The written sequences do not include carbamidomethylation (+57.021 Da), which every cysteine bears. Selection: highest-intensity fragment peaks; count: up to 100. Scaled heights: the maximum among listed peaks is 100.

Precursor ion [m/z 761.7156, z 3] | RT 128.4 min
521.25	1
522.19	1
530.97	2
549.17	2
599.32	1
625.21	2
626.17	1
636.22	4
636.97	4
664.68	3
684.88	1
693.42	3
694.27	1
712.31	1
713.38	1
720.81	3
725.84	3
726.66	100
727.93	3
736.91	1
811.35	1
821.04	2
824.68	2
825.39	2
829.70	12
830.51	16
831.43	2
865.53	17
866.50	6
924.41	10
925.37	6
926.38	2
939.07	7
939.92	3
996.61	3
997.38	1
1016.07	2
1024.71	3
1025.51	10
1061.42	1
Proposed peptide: AYGDFAWSNPLHPDIFPGLR(+10)
Certainty: near certain, 99%
Other possibilities: none found
Mods: a heavy SILAC label on R20; Calculated mass: 2282.1148 Da; Precursor mass error: +4.4 ppm; Explained intensity: 31%; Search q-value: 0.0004; Protein match: Sphingosine-1-phosphate lyase 1 (SGPL1, O95470); Location: 163-182; Species: Homo sapiens; Neutral mass: 2282.125 Da; Residues the ladder does not order: A1-Y2, W7-S8, N9-H12, P13-R20
Assignments: 924.41 (y8) | 693.42 (y12^2+) | 829.70 (y14^2+) | 865.53 (y15^2+) | 939.07 (y16^2+) | 996.61 (y17^2+) | 1025.51 (y18^2+) | 625.21 (b6) | 727.93 (y13-18^2+) | 821.04 (y14-18^2+) | 925.37 (y8 iso1)

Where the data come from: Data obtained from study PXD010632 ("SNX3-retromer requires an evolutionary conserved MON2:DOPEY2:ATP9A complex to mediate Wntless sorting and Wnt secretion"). The biological source of the sample is Homo sapiens. Proteins were digested with trypsin. Instrument used: LTQ Orbitrap Velos. Fragmentation used: CID. MS2 resolution: low (0.5 m/z tolerance).